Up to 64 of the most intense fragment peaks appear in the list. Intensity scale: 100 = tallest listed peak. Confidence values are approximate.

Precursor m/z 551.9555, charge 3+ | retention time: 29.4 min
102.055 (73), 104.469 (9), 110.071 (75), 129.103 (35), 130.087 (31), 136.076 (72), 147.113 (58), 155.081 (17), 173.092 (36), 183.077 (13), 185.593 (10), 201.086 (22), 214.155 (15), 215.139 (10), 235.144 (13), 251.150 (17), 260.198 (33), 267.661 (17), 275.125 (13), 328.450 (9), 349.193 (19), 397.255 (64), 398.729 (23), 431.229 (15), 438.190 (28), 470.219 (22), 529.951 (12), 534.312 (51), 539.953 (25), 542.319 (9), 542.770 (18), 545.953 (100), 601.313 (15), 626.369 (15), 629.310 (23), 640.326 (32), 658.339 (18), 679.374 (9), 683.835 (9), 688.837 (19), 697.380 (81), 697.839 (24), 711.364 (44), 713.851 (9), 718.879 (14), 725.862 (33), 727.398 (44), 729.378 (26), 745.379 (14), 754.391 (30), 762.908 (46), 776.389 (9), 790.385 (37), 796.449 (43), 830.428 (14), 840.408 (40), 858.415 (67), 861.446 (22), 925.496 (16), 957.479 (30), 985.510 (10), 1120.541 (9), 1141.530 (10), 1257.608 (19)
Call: EAMRIGAEVYHHLK
Confidence: 0.99
Not ruled out: nothing close
Mods: none
Calculated monoisotopic mass: 1652.8457 Da
Intensity explained: 81%
Protein's organism: Homo sapiens
Order taken from the database: M3-I5
Ions assigned: 102.055 = a1; 110.071 = Imm-H; 129.103 = y1-H2O; 130.087 = y1-NH3; 136.076 = Imm-Y; 147.113 = y1; 173.092 = a2; 183.077 = b2-H2O; 201.086 = b2; 251.150 = int(HL); 260.198 = y2; 267.661 = y4 2+; 275.125 = int(HH); 349.193 = y5 2+; 397.255 = y3; 398.729 = y6 2+; 438.190 = int(YHH); 470.219 = b4-H2O; 534.312 = y4; 545.953 = prec-H2O 3+; 601.313 = b5; 629.310 = b11 2+; 640.326 = b6-H2O; 658.339 = b6; 688.837 = b12-H2O 2+; 697.380 = y5; 697.839 = b12 2+; 711.364 = b7-H2O; 718.879 = y12-NH3 2+; 727.398 = y12 2+; 729.378 = b7; 745.379 = b13-H2O 2+; 754.391 = b13 2+; 762.908 = y13 2+; 796.449 = y6; 840.408 = b8-H2O; 858.415 = b8; 925.496 = y7; 957.479 = b9; 1120.541 = b10; 1257.608 = b11

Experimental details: The sample originates from Homo sapiens. Proteolysis was carried out with trypsin. The fragmentation method was HCD.